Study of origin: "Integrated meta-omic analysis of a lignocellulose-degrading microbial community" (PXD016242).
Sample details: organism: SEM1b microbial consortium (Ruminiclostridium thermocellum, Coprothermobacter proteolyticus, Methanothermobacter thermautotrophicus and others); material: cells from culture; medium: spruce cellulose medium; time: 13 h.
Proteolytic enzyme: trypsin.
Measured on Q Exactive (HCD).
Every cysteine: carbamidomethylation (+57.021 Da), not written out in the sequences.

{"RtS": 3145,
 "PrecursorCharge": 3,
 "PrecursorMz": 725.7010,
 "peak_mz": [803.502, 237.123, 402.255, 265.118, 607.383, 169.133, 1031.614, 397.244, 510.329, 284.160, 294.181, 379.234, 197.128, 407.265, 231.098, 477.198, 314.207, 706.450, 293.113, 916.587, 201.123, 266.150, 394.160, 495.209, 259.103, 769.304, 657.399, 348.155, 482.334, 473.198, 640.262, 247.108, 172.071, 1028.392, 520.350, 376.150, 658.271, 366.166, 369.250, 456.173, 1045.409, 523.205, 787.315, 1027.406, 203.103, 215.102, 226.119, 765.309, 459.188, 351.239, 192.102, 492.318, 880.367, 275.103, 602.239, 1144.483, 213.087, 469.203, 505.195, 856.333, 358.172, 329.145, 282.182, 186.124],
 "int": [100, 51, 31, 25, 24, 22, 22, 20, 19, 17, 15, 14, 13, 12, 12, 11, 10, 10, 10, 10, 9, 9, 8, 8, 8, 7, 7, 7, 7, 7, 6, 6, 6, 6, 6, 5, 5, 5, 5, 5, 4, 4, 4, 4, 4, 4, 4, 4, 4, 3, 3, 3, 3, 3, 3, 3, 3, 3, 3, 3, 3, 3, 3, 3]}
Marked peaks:
* 803.502 = y7
* 237.123 = a2
* 402.255 = y7(2+)
* 265.118 = b2
* 607.383 = y5
* 169.133 = PV-CO internal
* 1031.614 = y9
* 397.244 = IPVS internal
* 510.329 = PVSLL internal
* 284.160 = PVS internal
* 294.181 = y2
* 197.128 = PV internal
* 407.265 = y3
* 231.098 = TE internal
* 477.198 = b4-H2O
* 314.207 = SLL internal
* 706.450 = y6
* 293.113 = EY internal
* 916.587 = y8
* 201.123 = SL internal
* 266.150 = PVS-H2O internal
* 394.160 = YTE internal
* 495.209 = b4
* 259.103 = SGN internal
* 769.304 = b6-H2O
* 657.399 = PVSLLF internal
* 348.155 = b3-H2O
* 640.262 = b5-H2O
* 247.108 = b2-H2O
* 172.071 = GN internal
* 1028.392 = b9-NH3
* 520.350 = y4
* 376.150 = YTE-H2O internal
* 658.271 = b5
* 366.166 = b3
* 1045.409 = b9
* 523.205 = TEYE internal
* 787.315 = b6
* 1027.406 = b9-H2O
* 203.103 = TE-CO internal
* 215.102 = VD internal
* 275.103 = EY-H2O internal
* 1144.483 = b10
* 213.087 = TE-H2O internal
* 856.333 = b7-H2O
* 358.172 = SGNV internal
* 329.145 = NVD internal
Candidate: TYTEYESGNVDIPVSLLFK
How sure: 0.99
Elemental formula: C100H151N21O33
Monoisotopic mass: 2174.0783 Da
Precursor mass error: +1.3 ppm
Bonds covered: 14 of 18
Species: Acetivibrio thermocellus
Residues whose order the peaks leave open: T1-Y2, S7-N9, F18-K19